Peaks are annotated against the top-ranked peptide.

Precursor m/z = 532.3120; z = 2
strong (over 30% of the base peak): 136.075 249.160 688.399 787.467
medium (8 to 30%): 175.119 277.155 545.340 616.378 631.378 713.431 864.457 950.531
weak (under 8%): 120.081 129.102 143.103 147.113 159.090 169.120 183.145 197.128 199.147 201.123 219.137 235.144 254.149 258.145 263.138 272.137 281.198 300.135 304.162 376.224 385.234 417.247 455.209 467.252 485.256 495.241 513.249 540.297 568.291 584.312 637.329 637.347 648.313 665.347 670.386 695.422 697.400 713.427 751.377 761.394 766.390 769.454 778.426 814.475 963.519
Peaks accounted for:
175.119 y(1)
304.162 y(2)
417.247 y(3)
631.378 y(5)
688.399 y(6)
787.467 y(7)
950.531 y(8)
277.155 b(2)
376.224 b(3)
670.386 y(6)-H2O
769.454 y(7)-H2O
385.234 y(7)-H2O^2+
467.252 y(8)-NH3^2+
249.160 a(2)
235.144 internal-YV-CO
258.145 internal-VGT
263.138 internal-YV
136.075 imm. Y
Peptide call: LYVGTILER
How sure: very high
Modifications: none
Molecular formula: C49H82N12O14
Precursor mass error: +2.0 ppm
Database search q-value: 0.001
Peptide ends: one end was not made by the enzyme

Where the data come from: The peptides result from digestion with trypsin.